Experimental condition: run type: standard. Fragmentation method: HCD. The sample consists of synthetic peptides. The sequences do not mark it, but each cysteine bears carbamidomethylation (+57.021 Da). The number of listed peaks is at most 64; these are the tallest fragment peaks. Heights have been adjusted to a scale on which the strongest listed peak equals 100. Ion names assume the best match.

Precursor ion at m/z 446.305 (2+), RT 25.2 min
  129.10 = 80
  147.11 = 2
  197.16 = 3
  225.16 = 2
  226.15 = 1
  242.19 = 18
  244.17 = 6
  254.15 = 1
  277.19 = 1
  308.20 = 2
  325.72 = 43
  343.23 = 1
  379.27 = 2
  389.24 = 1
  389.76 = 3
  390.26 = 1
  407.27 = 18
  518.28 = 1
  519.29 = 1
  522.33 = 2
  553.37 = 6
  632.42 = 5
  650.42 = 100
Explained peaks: y1 +K at 147.11, y2 +P at 244.17, y3 +V at 343.23, y5 +PI at 553.37, y5++ at 277.19, y6 +P at 650.42, y6++ at 325.72, y7++ +K at 389.76, b2 +LK at 242.19, y1-H2O at 129.10, y2-H2O at 226.15, b2-NH3 at 225.16, int(PPI) at 308.20, int(PPIV) at 407.27
Peptide: LKPPIVPK
Conf.: 99%
Modifications: none
Chemical formula: C44H78N10O9
Neutral mass: 890.595 Da
Residues whose order the peaks leave open: P4-I5